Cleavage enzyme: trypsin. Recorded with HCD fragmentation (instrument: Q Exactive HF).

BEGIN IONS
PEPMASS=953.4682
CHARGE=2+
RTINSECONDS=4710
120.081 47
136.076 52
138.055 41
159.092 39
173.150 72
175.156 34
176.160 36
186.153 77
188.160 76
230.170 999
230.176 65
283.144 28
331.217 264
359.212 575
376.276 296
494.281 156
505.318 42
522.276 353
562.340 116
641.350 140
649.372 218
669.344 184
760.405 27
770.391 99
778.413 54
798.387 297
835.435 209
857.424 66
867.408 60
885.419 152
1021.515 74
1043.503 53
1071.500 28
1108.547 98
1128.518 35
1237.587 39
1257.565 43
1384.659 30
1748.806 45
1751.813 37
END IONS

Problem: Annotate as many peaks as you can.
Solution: 120.081 immonium F, 136.076 immonium Y, 159.092 immonium W, 230.170 tag ion, 331.217 a1, 359.212 b1, 376.276 y1, 494.281 a2, 505.318 y2, 522.276 b2, 562.340 y3, 641.350 a3, 649.372 y4, 669.344 b3, 760.405 y5-H2O, 770.391 a4, 778.413 y5, 798.387 b4, 835.435 y6, 857.424 a5, 867.408 b5-H2O, 885.419 b5, 1021.515 y7, 1043.503 a6, 1071.500 b6, 1108.547 y8, 1128.518 b7, 1237.587 y9, 1257.565 b8, 1384.659 y10

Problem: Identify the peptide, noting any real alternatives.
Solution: (tmt)-EYFESWGESGEK(tmt)
Match probability: 99%
Competing matches: none

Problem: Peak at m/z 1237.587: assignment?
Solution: Ion: y9. m/z: 1237.587. Corresponds to the last 9 residues (ESWGESGEK), charge 1+.

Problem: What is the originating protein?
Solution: Lanosterol 14-alpha demethylase (CYP51A1, Q16850), residues 187 to 198.